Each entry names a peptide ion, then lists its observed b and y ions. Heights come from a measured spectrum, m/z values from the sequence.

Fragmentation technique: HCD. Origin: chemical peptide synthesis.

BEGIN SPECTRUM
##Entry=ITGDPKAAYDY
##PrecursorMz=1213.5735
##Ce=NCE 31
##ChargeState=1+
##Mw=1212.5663
mass/charge Relative    assignment
===================================
215.139     6           b2
297.108     4           y2
387.187     13          b4
460.171     3           y3
484.240     6           b5
612.335     11          b6
683.372     27          b7
730.341     8           y6
754.409     29          b8
827.393     100         y7
917.473     14          b9
1032.500    10          b10
END SPECTRUM

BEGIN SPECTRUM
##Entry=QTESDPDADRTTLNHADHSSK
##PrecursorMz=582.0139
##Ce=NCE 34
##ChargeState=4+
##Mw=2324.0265
mass/charge Relative    assignment
===================================
147.113     9           y1
230.114     4           b2
234.145     8           y2
321.177     10          y3
391.183     8           y7²⁺
448.204     5           y8²⁺
458.236     19          y4
504.746     1           y9²⁺
518.254     16          y14³⁺
556.596     4           y15³⁺
573.263     32          y5
588.947     100         y16³⁺
605.794     2           y11²⁺
627.289     15          y17³⁺
644.300     22          y6
656.300     10          y18³⁺
683.845     5           y12²⁺
776.877     12          y14²⁺
781.359     7           y7
834.390     13          y15²⁺
882.917     29          y16²⁺
895.402     5           y8
940.430     2           y17²⁺
983.946     5           y18²⁺
END SPECTRUM

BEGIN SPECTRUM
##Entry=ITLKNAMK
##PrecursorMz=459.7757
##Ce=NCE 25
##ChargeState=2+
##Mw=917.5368
mass/charge Relative    assignment
===================================
147.113     31          y1
215.139     39          b2
278.153     5           y2
349.190     3           y3
352.710     22          y6²⁺
403.234     100         y7²⁺
456.318     1           b4
463.233     17          y4
570.361     2           b5
591.328     29          y5
641.398     12          b6
704.412     86          y6
772.439     17          b7
805.460     53          y7
END SPECTRUM

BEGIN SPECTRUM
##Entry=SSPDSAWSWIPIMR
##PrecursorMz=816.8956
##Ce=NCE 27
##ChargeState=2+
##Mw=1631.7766
mass/charge Relative    assignment
===================================
175.071     2           b2
175.119     6           y1
306.159     4           y2
387.151     2           b4
419.243     2           y3
474.183     3           b5
516.296     100         y4
545.220     10          b6
629.380     26          y5
729.864     90          y12²⁺
731.299     8           b7
773.380     2           y13²⁺
815.460     33          y6
818.332     3           b8
902.492     68          y7
1004.411    3           b9
1088.571    55          y8
1117.495    8           b10
1159.608    12          y9
1246.640    9           y10
1361.667    3           y11
1458.720    3           y12
END SPECTRUM

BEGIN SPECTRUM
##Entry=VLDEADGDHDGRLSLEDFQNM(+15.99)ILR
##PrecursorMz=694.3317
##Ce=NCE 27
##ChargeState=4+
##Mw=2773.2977
mass/charge Relative    assignment
===================================
175.119     8           y1
213.160     26          b2
288.203     5           y2
328.187     5           b3
331.686     3           y5²⁺
395.716     3           y6²⁺
401.287     6           y3
469.250     3           y7²⁺
548.323     3           y4
613.278     2           b17³⁺
662.365     17          y5
711.344     5           y18³⁺
749.687     3           y19³⁺
773.366     9           y20³⁺
790.424     8           y6
816.380     9           y21³⁺
854.446     2           y14²⁺
854.722     100         y22³⁺
892.417     29          y23³⁺
911.959     3           y15²⁺
919.414     17          b17²⁺
937.492     6           y7
980.489     3           y16²⁺
992.948     5           b18²⁺
1052.519    2           y8
1056.977    3           b19²⁺
1066.513    3           y18²⁺
1113.999    2           b20²⁺
1124.027    3           y19²⁺
1159.545    3           y20²⁺
END SPECTRUM

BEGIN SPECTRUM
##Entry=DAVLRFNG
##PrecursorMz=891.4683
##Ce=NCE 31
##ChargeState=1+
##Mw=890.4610
mass/charge Relative    assignment
===================================
187.071     7           b2
286.140     30          b3
399.224     5           b4
493.252     5           y4
555.325     16          b5
606.336     6           y5
776.441     100         y7
816.436     7           b7
END SPECTRUM